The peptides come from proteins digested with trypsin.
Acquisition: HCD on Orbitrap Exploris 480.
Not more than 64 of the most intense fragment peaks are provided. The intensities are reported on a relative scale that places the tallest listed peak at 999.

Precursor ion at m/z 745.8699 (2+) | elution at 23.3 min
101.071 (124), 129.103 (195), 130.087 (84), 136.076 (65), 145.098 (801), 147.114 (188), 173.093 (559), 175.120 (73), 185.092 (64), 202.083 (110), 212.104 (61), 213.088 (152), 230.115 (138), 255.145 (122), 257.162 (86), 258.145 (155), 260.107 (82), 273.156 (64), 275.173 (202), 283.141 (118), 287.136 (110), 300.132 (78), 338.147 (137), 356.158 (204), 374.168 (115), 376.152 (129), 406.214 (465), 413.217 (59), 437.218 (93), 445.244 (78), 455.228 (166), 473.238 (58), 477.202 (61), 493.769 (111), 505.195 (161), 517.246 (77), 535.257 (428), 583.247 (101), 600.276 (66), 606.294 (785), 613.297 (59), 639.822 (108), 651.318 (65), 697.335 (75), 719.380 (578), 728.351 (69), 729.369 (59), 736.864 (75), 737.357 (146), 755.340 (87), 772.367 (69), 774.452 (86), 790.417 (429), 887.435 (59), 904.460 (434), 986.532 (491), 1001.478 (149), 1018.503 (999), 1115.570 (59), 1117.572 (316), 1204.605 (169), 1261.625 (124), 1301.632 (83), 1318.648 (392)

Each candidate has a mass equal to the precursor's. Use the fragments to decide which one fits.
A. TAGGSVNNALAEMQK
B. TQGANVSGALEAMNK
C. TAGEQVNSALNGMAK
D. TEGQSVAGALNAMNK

Candidate A.

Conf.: 0.99
Peak labels: 147.114 = y(1)+; 275.173 = y(2)+; 406.214 = y(3)+; 535.257 = y(4)+; 606.294 = y(5)+; 719.380 = y(6)+; 790.417 = y(7)+; 904.460 = y(8)+; 1018.503 = y(9)+; 1117.572 = y(10)+; 1204.605 = y(11)+; 1261.625 = y(12)+; 1318.648 = y(13)+; 173.093 = b(2)+; 230.115 = b(3)+; 287.136 = b(4)+; 374.168 = b(5)+; 473.238 = b(6)+; 772.367 = b(9)+; 129.103 = y(1)-H2O+; 130.087 = y(1)-NH3+; 257.162 = y(2)-H2O+; 258.145 = y(2)-NH3+; 517.246 = y(4)-H2O+; 887.435 = y(8)-NH3+; 1001.478 = y(9)-NH3+; 1301.632 = y(13)-NH3+; 651.318 = y(13)-NH3++; 212.104 = b(3)-H2O+; 356.158 = b(5)-H2O+; 455.228 = b(6)-H2O+; 755.340 = b(9)-NH3+; 145.098 = a(2)+; 445.244 = a(6)+; 736.864 = precursor-H2O++; 737.357 = precursor-NH3++; 202.083 = int(GGS); 260.107 = int(MQ); 300.132 = int(NNA); 413.217 = int(NNAL); 101.071 = Imm-Q